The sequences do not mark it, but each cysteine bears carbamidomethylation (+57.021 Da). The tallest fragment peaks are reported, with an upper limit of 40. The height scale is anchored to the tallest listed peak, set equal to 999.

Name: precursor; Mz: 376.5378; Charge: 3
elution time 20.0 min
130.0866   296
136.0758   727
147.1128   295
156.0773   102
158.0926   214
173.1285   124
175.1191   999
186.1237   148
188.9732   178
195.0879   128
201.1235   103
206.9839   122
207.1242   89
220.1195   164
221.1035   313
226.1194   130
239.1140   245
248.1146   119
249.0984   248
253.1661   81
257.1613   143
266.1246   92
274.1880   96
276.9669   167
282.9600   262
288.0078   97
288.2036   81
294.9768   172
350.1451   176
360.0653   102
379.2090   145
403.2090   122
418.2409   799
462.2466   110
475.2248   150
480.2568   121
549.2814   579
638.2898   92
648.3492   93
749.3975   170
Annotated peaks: y1 = 175.1191; y2 = 274.1880; y4 = 418.2409; y5 = 549.2814; y6 = 648.3492; y7 = 749.3975; b3 = 379.2090; b4 = 480.2568; y1-NH3 = 158.0926; y2-NH3 = 257.1613; b4-H2O = 462.2466; int TV-CO = 173.1285; int TV = 201.1235; int HT-H2O = 221.1035; int HT = 239.1140; int QH = 266.1246
Rank 1: IQHTVMGSVR (99%)
Modifications: none | Calculated monoisotopic mass: 1126.5917 Da | Backbone bonds with an ion: 6 of 9 | Precursor neutral mass: 1126.592 Da | Stretches of unproven order: I1-H3, G7-S8

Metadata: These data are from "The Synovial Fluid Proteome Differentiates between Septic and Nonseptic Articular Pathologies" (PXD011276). The sample was prepared from Equus caballus. The sample: material: synovial fluid; health: osteochondrosis; extract: ProteoMiner low-abundance protein enrichment, on-bead tryptic digest. The proteins had been digested by trypsin. Data were collected on Q Exactive.